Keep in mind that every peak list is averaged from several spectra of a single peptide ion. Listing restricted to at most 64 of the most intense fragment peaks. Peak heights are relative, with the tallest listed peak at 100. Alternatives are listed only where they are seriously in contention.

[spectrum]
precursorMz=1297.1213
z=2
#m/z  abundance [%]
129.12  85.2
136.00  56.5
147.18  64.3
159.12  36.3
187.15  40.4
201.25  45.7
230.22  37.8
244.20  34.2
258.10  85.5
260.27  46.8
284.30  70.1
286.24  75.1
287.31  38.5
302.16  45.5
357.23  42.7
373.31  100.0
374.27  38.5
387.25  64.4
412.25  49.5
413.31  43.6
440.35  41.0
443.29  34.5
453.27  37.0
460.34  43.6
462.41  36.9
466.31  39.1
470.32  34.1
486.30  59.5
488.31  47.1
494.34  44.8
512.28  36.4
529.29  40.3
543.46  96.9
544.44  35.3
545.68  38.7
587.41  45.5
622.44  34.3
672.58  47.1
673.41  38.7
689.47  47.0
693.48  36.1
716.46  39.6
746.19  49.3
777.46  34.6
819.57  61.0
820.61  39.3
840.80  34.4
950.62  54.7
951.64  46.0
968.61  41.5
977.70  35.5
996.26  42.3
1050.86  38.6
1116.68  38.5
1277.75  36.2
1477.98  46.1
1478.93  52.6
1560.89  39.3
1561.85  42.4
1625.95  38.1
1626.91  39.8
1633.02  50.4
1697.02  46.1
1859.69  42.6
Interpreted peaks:
129.12	y1-H2O
136.00	immonium Y
147.18	y1
159.12	immonium W
258.10	a2
260.27	y2
286.24	b2
357.23	b3
373.31	y3
486.30	b4
543.46	y5
544.44	y5 iso1
587.41	b5
672.58	y6
716.46	b6-H2O
819.57	y7
820.61	y7 iso1
950.62	y8
968.61	b8
1478.93	y13
1625.95	y14
1626.91	y14 iso1
1697.02	y15
Peptide call: VWAETFYAM(ox)AEN(deam)NVMFEGILLK, low; alternatively VWAETFYAM(ox)AENN(deam)VMFEGILLK, very low; alternatively VWAETFYAMAENN(deam)VM(ox)FEGILLK, very low
The doubt is over which residue is modified.

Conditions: Species: Zea mays. Method used for fragmentation: HCD. The fragment scans are low resolution (about ±0.5 m/z).